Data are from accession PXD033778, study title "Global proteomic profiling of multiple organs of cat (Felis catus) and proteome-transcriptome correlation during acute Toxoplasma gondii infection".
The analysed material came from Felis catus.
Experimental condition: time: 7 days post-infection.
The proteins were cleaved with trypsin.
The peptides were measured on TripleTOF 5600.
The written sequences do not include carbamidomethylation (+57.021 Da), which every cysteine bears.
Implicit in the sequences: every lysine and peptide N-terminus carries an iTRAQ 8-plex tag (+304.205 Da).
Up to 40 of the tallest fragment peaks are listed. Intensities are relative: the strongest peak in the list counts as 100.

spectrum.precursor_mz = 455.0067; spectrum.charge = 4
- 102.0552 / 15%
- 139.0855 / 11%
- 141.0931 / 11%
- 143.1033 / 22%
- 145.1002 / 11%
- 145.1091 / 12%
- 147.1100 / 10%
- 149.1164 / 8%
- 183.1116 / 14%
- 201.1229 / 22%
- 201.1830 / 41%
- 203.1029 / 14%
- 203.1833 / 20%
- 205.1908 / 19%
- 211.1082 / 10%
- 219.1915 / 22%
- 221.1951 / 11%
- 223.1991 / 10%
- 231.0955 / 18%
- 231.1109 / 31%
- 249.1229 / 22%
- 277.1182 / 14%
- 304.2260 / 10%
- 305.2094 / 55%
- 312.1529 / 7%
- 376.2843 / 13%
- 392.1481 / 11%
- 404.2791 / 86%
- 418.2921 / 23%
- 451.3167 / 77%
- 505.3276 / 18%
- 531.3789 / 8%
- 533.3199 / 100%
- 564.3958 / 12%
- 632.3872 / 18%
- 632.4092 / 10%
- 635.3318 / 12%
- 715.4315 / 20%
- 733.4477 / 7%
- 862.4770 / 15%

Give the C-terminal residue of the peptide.
It is lysine (K).

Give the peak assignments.
y1 451.3167, y2 564.3958, b1 404.2791, b2 533.3199, b3 632.3872, b5 862.4770, b4-18 715.4315, a1 376.2843, a2 505.3276, internal-VT-18 183.1116, internal-VT 201.1229, internal-TE-28 203.1029, internal-TE 231.0955, internal-EF-28 249.1229, internal-EF 277.1182, immonium E 102.0552, whole tag 305.2094

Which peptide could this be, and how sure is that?
VEVTEFEDIK
Confidence: 99%

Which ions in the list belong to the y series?
y1 and y2.

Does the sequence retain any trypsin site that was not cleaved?
No.

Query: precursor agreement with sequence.
Taking 455.0093 as the calculated m/z, the error equals -5.6 ppm.